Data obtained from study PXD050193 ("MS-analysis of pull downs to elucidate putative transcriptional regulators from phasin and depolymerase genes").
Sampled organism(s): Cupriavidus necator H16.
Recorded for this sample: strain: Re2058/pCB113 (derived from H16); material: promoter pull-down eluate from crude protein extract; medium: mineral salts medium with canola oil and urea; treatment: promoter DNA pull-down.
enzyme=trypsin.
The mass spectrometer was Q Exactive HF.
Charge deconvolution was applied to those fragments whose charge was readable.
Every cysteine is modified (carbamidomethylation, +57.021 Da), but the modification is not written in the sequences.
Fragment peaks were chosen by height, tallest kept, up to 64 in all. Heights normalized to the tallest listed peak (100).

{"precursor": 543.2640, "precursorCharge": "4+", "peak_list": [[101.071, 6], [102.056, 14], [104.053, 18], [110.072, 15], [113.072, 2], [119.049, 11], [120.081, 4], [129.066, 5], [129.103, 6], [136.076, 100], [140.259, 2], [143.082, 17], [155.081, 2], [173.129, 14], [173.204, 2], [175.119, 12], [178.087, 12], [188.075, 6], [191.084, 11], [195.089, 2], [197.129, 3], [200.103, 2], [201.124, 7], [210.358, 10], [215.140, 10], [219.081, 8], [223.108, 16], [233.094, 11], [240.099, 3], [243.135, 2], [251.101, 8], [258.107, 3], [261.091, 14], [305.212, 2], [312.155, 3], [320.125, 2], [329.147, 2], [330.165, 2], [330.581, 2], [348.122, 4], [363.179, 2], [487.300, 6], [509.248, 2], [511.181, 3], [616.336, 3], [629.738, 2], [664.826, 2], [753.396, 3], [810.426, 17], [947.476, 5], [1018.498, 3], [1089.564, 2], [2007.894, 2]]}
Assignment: YSMEISLEQAAHGHEAQIR (secure, 99%)
Monoisotopic mass: 2169.0273 Da; Mass error: -0.2 ppm; Intensity explained: 81%; Backbone bonds with an ion: 10 of 18; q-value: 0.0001; Protein: Chaperone protein DnaJ (dnaJ, Q0K758); Order taken from the database: Y1-S2, M3-E4, I5-Q9, A16-I18
Peaks accounted for: 101.071 -> Imm-Q, 102.056 -> Imm-E, 104.053 -> Imm-M, 110.072 -> Imm-H, 136.076 -> Imm-Y, 143.082 -> internal-AA, 173.129 -> internal-IS-CO, 175.119 -> y1, 191.084 -> internal-SM-CO, 200.103 -> internal-QA, 201.124 -> internal-IS, 215.140 -> internal-EI-CO, 219.081 -> internal-SM, 223.108 -> a2, 233.094 -> b2-H2O, 240.099 -> internal-EQ-H2O, 243.135 -> internal-EI, 251.101 -> b2, 258.107 -> internal-EQ, 261.091 -> internal-ME, 312.155 -> internal-EIS-H2O, 330.165 -> internal-EIS, 348.122 -> internal-SME, 487.300 -> y4, 511.181 -> b4, 616.336 -> y5, 664.826 -> y12-H2O^2+, 753.396 -> y6, 810.426 -> y7, 947.476 -> y8, 1018.498 -> y9, 1089.564 -> y10